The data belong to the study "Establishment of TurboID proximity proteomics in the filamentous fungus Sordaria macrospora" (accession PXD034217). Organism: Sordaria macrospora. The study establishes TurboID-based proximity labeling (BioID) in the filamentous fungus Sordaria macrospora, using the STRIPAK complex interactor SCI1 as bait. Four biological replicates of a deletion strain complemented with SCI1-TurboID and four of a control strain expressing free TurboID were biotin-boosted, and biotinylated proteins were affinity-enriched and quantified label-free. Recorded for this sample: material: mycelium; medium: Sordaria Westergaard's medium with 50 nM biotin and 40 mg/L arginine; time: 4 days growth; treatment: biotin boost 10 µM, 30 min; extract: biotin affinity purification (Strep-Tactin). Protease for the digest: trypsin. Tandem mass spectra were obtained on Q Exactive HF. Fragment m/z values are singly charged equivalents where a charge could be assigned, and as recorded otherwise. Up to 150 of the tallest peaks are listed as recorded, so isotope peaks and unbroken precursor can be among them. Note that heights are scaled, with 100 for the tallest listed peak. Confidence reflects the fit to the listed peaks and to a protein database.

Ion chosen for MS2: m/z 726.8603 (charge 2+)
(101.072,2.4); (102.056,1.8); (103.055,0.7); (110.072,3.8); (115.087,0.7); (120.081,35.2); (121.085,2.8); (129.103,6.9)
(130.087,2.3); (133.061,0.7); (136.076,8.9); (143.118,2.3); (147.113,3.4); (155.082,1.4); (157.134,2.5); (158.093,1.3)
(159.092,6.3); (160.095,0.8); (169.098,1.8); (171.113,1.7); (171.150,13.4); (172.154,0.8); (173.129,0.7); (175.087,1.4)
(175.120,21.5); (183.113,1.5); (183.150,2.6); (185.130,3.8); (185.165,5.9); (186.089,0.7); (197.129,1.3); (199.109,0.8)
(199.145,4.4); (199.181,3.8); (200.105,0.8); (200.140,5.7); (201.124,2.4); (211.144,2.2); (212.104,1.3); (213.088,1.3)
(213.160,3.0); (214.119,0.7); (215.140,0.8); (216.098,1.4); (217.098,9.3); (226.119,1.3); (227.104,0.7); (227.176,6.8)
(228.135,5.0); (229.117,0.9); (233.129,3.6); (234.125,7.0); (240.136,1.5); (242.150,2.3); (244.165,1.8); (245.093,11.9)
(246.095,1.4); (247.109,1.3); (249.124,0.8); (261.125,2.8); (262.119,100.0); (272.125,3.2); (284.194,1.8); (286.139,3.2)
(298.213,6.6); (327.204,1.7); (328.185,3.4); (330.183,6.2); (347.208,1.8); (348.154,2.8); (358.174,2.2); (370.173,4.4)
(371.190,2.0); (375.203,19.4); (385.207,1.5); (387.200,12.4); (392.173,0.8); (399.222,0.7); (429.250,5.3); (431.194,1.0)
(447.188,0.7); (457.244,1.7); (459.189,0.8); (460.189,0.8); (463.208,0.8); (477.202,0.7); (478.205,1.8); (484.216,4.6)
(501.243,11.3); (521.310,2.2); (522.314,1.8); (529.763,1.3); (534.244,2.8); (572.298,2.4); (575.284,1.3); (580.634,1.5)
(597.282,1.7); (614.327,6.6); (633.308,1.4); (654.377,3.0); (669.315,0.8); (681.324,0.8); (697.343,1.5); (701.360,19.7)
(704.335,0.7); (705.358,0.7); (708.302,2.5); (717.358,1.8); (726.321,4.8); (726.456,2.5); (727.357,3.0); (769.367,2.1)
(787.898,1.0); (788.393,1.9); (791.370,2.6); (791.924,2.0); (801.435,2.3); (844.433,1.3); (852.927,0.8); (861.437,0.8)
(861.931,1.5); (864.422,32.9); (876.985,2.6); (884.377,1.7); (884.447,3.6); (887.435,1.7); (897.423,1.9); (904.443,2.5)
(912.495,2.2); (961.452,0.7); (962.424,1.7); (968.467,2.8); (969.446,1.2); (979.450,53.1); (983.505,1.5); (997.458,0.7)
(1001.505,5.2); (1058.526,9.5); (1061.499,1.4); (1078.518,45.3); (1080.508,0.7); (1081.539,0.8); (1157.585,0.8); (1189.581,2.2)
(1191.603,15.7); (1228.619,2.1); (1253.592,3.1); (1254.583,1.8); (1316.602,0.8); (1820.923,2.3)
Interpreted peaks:
* 120.081 = F immonium
* 121.085 = F immonium isotope
* 136.076 = Y immonium
* 158.093 = y(1)-NH3
* 173.129 = int SI-CO
* 175.120 = y(1)
* 183.113 = int SI-H2O
* 185.165 = int IV-CO
* 200.140 = int NI-CO
* 201.124 = int SI
* 212.104 = int NP
* 213.088 = int PD
* 213.160 = int IV
* 228.135 = int NI
* 234.125 = a(2)
* 245.093 = b(2)-NH3
* 246.095 = b(2)-NH3 isotope
* 262.119 = b(2)
* 327.204 = int NIV
* 328.185 = int IVD
* 347.208 = a(3)
* 358.174 = b(3)-NH3
* 370.173 = y(3)-NH3
* 375.203 = b(3)
* 387.200 = y(3)
* 457.244 = b(4)-NH3
* 484.216 = y(4)-NH3
* 501.243 = y(4)
* 614.327 = y(5)
* 701.360 = y(6)
* 864.422 = y(7)
* 962.424 = y(8)-NH3
* 979.450 = y(8)
* 1061.499 = y(9)-NH3
* 1078.518 = y(9)
* 1191.603 = y(10)
Putative peptide: FNIVDYSINPDR
How sure: secure, 99%
Also possible: none close
Mods: none; Molecular formula: C65H97N17O21; Matched intensity: 64%; Cleavages seen: 9 of 11; Protein: 2-isopropylmalate synthase (SMACR_05453, A0A8S8ZLV2); Location: 453-464; Species: Sordaria macrospora; Residues the ladder does not order: F1-N2, P10-D11